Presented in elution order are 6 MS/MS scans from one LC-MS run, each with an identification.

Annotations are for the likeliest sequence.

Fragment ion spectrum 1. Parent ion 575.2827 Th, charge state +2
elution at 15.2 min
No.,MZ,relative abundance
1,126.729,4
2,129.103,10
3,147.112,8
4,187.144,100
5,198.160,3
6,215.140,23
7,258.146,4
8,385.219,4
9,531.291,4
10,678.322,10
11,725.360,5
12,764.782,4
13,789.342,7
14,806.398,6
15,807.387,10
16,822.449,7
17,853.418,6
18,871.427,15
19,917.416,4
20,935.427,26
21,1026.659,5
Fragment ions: y1 (147.112), y4 (531.291), y5 (678.322), y6 (806.398), y7 (935.427), b2 (215.140), y1-H2O (129.103), y2-NH3 (258.146), y3-H2O (385.219), y6-NH3 (789.342), y7-CH4SO (871.427), y7-H2O (917.416), a2 (187.144)
Proposed sequence: TLEQM[Oxidation]QQQK
Confidence: 95%
Molecular formula: C46H80N14O18S | Calculated monoisotopic mass: 1148.5496 Da

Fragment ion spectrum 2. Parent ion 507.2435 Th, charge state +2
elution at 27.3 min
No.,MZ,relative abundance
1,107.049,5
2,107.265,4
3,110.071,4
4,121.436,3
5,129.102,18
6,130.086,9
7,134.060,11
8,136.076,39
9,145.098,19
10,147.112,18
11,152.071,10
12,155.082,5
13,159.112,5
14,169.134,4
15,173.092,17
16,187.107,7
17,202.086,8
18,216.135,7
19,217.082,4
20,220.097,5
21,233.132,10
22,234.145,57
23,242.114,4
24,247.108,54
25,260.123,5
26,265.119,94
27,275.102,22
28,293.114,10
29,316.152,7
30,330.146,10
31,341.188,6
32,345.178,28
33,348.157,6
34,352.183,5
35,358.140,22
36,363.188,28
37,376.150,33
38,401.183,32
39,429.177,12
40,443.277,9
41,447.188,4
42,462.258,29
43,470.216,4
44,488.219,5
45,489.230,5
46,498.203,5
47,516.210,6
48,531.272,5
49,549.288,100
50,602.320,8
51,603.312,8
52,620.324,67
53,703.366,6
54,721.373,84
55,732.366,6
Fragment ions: y1 (147.112), y2 (234.145), y3 (363.188), y4 (462.258), y5 (549.288), y6 (620.324), y7 (721.373), b2 (293.114), y1-H2O (129.102), y1-NH3 (130.086), y2-H2O (216.135), y3-H2O (345.178), y5-H2O (531.272), y6-H2O (602.320), y7-H2O (703.366), y7-H2O²⁺ (352.183), b2-H2O (275.102), b3-H2O (376.150), b4-H2O (447.188), a2 (265.119), int. TA-CO (145.098), int. TA-H2O (155.082), int. SV-CO (159.112), int. TA (173.092), int. SV (187.107), int. ES (217.082), int. TAS-H2O (242.114), int. TAS (260.123), int. SVE (316.152), Imm-Y (136.076)
Proposed sequence: EYTASVESK
Confidence: 99%
Molecular formula: C43H68N10O18 | Calculated monoisotopic mass: 1012.4713 Da

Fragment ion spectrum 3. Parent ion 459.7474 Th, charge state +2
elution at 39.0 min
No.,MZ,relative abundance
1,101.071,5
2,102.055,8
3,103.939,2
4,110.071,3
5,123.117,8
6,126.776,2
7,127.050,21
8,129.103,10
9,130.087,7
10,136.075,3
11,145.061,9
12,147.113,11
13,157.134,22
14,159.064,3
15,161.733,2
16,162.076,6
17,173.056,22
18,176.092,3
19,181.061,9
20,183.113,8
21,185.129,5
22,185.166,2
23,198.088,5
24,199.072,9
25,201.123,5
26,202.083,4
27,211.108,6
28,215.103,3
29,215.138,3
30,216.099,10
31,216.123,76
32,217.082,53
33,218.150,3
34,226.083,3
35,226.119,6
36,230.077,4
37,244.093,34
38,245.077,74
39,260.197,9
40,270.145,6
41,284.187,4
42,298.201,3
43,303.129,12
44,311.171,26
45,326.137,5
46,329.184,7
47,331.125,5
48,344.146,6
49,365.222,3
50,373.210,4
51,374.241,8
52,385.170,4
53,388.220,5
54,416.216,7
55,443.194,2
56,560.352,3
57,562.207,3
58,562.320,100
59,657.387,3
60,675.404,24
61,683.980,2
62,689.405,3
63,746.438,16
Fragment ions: y1 (147.113), y2 (260.197), y3 (374.241), y5 (562.320), y6 (675.404), y7 (746.438), b2 (173.056), b3 (244.093), y1-H2O (129.103), y1-NH3 (130.087), y6-H2O (657.387), b3-H2O (226.083), a2 (145.061), a3 (216.099), int. TSN (303.129), int. AITS (373.210), int. ITSN (416.216)
Proposed sequence: GDAITSNLK
Confidence: 90%
Molecular formula: C38H67N11O15 | Calculated monoisotopic mass: 917.4818 Da

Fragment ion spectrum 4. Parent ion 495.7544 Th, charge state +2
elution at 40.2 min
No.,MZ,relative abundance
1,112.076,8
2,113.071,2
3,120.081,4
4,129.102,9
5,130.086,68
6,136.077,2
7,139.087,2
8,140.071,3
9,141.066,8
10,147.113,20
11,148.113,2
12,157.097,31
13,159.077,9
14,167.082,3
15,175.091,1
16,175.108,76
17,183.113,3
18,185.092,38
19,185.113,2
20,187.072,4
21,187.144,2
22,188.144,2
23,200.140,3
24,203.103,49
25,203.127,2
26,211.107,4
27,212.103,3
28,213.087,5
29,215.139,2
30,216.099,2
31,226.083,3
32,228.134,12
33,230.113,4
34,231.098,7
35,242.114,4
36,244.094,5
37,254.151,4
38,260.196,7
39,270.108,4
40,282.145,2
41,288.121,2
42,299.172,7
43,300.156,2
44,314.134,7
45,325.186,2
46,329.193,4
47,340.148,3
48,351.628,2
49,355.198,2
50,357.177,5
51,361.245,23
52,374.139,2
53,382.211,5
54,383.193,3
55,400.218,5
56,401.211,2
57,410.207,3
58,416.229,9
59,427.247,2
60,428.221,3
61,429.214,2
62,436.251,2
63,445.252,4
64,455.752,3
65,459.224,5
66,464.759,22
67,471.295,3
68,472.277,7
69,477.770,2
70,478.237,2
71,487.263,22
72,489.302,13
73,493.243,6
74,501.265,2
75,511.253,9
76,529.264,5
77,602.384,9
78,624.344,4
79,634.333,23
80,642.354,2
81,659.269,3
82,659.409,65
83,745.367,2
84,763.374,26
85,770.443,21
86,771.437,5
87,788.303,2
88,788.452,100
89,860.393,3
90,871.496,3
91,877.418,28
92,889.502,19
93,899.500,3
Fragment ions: y3 (329.193), y4 (416.229), y5 (487.263), y6 (634.333), y7 (763.374), y8 (877.418), b2 (228.134), b3 (357.177), y7-H2O (745.367), y8-NH3 (860.393), b2-NH3 (211.107), b3-NH3 (340.148), a2 (200.140), Imm-F (120.081)
Proposed sequence: INEFASGPR
Confidence: 95%
Molecular formula: C43H67N13O14 | Calculated monoisotopic mass: 989.4930 Da

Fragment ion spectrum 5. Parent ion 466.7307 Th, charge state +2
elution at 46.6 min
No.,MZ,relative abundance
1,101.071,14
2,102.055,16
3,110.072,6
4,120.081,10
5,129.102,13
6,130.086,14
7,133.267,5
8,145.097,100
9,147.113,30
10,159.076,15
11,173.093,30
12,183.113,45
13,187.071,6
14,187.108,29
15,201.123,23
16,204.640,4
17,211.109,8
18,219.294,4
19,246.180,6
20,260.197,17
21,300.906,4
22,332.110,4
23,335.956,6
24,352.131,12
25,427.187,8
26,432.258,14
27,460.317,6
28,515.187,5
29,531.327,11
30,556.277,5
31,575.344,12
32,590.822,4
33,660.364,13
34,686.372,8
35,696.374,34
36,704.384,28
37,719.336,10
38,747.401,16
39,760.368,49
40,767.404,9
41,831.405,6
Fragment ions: y1 (147.113), y2 (246.180), y4 (556.277), y6 (760.368), y7 (831.405), b2 (173.093), y1-H2O (129.102), y1-NH3 (130.086), y6-CH4SO (696.374), y7-CH4SO (767.404), a2 (145.097), int. GFM[Oxidation] (352.131), Imm-F (120.081)
Proposed sequence: TAGFM[Oxidation]YVK
Confidence: 85%
Molecular formula: C43H65N9O12S | Calculated monoisotopic mass: 931.4473 Da

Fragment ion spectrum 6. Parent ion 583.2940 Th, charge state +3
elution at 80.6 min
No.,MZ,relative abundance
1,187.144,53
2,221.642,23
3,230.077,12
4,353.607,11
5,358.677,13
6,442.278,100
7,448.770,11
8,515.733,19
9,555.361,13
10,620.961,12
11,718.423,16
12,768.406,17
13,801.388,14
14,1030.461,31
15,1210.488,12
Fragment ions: y4 (442.278), y4²⁺ (221.642), y5 (555.361), y6 (718.423), b7 (801.388), b9 (1030.461), b9²⁺ (515.733), int. ND (230.077)
Proposed sequence: STQHYALNDYLPLGR
Confidence: 85%
Molecular formula: C78H118N22O24 | Calculated monoisotopic mass: 1746.8689 Da

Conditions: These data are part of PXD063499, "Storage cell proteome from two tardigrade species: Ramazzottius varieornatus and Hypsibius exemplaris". The study covers Ramazzottius varieornatus and Hypsibius exemplaris. The proteins had been digested by trypsin. Instrument = Orbitrap Exploris 480; fragmentation = HCD.